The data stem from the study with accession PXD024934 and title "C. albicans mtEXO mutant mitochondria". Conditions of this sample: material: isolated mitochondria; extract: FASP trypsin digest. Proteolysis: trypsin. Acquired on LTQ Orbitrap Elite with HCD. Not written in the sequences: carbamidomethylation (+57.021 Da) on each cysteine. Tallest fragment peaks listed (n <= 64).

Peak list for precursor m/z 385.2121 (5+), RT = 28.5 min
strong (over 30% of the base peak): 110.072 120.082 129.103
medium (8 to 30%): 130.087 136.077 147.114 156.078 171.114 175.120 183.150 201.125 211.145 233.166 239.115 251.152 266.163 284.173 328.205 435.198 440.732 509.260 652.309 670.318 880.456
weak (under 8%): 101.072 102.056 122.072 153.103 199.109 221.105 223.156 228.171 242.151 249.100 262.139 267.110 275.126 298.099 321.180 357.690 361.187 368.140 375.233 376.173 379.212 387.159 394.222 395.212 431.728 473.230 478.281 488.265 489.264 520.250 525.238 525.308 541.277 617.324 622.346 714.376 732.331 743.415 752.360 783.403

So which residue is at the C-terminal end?
Residue: lysine (K).

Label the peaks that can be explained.
147.114  y1 +K
284.173  y2 +H
541.277  y4 +EQ
670.318  y5 +E
783.403  y6 +I
880.456  y7 +P
440.732  y7^2
743.415  y12^2
199.109  b2 +TP
129.103  y1-18
130.087  y1-17
266.163  y2-18
394.222  y3-18
262.139  y4-18^2
652.309  y5-18
431.728  y7-18^2
171.114  a2
376.173  internal THH
379.212  internal HLQ
473.230  internal PTHH
478.281  internal HLQV
714.376  internal PTHHLQ
101.072  imm Q
102.056  imm E
110.072  imm H

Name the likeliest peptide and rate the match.
TPTHHLQVKPIEEQHK (prob. 0.99)

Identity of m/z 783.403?
The ion observed at m/z 783.403 is y6. It represents the last 6 residues (IEEQHK), charge 1+.

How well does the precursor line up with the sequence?
The theoretical m/z is 385.2107, which gives an error of +3.7 ppm.